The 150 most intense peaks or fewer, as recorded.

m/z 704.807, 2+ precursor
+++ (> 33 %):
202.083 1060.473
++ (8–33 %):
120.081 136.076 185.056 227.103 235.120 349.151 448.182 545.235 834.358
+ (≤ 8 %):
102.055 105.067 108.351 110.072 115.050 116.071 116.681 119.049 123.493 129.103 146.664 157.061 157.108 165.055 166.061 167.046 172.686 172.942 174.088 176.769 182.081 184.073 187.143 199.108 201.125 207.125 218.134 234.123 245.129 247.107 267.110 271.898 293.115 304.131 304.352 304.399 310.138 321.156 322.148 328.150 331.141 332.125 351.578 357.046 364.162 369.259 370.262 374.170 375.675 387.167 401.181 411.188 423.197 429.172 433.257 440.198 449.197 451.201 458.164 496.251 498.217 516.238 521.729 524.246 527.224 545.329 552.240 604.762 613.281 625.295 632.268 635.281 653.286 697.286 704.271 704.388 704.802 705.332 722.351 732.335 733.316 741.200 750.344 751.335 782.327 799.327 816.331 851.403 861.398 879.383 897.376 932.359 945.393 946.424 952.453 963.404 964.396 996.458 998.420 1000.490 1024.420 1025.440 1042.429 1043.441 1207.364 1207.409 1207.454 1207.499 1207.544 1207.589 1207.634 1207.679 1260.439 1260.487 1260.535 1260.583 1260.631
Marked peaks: immonium E = 102.055; immonium H = 110.072; immonium F = 120.081; immonium Y = 136.076; a2 = 174.088; y1 = 182.081; b2-H2O = 184.073; b2-NH3 = 185.056; int PE-CO = 199.108; b2 = 202.083; int PH-CO = 207.125; int PE = 227.103; int PH = 235.120; int FP = 245.129; int HE = 267.110; y2-H2O = 293.115; int PET-H2O = 310.138; a3 = 321.156; int PET = 328.150; b3-H2O = 331.141; b3-NH3 = 332.125; b3 = 349.151; int PHE = 364.162; int FPE = 374.170; int TSPH = 423.197; y3 = 448.182; y9-H2O^2 = 521.729; y4-H2O = 527.224; y4 = 545.235; int PETTSP = 613.281; y5 = 632.268; precursor^2 = 704.802; y6 = 733.316; y7 = 834.358; y8-H2O = 945.393; y8 = 963.404
First choice: SNFPETTSPHEY - 0.99
Monoisotopic mass: 1407.5943 Da
Intensity explained: 69%
Bond coverage: 9 of 11
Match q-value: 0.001
From protein: NBAS subunit of NRZ tethering complex (NBAS, A2RRP1)
Location: 761-772
Taxon: Homo sapiens
Observed mass: 1407.599 Da
Order taken from the database: S1-N2, H10-E11

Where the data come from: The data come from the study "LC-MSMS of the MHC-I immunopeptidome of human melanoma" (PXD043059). Source organism: Homo sapiens. Experimental condition: extract: MHC class I immunoprecipitated peptides. Sample preparation did not include digestion with a protease. The spectra were recorded on orbitrap.